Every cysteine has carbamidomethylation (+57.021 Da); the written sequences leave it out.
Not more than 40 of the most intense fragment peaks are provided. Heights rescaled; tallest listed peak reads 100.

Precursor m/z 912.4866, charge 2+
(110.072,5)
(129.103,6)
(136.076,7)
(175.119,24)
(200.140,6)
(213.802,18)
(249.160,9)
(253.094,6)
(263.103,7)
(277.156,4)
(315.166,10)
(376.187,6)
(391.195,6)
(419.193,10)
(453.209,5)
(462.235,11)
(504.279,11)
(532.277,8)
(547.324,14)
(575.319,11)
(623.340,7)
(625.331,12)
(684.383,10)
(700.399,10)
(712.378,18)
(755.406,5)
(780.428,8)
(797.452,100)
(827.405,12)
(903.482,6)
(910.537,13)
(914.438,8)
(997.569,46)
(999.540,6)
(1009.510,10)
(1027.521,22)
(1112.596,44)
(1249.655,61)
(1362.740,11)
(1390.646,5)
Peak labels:
175.119: y1
391.195: y3
504.279: y4
700.399: y6
797.452: y7
910.537: y8
997.569: y9
1112.596: y10
1249.655: y11
625.331: y11 2+
1362.740: y12
755.406: y13 2+
200.140: b2
315.166: b3
462.235: b4
575.319: b5
712.378: b6
827.405: b7
914.438: b8
1027.521: b9
780.428: y7-NH3
1009.510: b9-H2O
547.324: a5
684.383: a6
903.482: precursor-H2O 2+
253.094: int HD
263.103: int DF
376.187: int DFI
453.209: int IHDS
623.340: int PPVLTD
110.072: imm(H)
Best match: AKDFIHDSLPPVLTDR
Match probability: 99%
Mods: none
Chemical formula: C82H130N22O25
Calculated mass: 1822.9577 Da
Share of listed intensity explained: 88%
Bonds covered: 12 of 15
Measured neutral mass: 1822.959 Da
Residues whose order the peaks leave open: A1-K2, P11-V12, T14-D15

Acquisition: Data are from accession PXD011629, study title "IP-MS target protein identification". Experimental condition: material: SDS-PAGE gel band of immunoprecipitate; treatment: immunoprecipitation with monoclonal antibody; extract: antibody pull-down, in-gel digest. The protease here was trypsin. Fragment ions were generated by HCD.